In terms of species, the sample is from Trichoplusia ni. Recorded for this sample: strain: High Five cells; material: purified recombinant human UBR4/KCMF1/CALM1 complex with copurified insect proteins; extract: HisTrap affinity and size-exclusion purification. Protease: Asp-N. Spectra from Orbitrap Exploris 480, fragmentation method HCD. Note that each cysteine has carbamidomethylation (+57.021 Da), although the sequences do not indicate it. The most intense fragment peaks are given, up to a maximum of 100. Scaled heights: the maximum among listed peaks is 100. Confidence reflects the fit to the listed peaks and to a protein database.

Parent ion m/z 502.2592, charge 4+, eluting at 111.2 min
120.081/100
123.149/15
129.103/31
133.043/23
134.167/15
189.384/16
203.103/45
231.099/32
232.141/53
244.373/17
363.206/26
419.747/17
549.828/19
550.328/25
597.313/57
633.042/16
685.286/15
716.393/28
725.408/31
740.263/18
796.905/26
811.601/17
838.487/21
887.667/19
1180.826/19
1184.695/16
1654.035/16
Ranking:
1. TEALCGFEFIIKHLDGR (fairly confident)
Elemental formula: C90H140N24O26S; Error: -0.7 ppm; Explained intensity: 65%; Bonds covered: 7 of 16; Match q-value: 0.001; From protein: DnaJ homolog subfamily A member 2-like (LOC113501015, A0A7E5WAV9); Neutral mass: 2005.008 Da; Order not fixed by the main ion series: T1-E2, A3-C5, G6-E8, F9-I10, H13-D15, G16-R17
Matched peaks: {"120.081": "immonium F", "133.043": "immonium C(cam)", "203.103": "a2", "231.099": "b2", "232.141": "y2", "363.206": "y6++", "419.747": "y7++", "549.828": "y9++", "550.328": "y9++ M+1", "597.313": "y5", "716.393": "y12++", "725.408": "y6", "838.487": "y7"}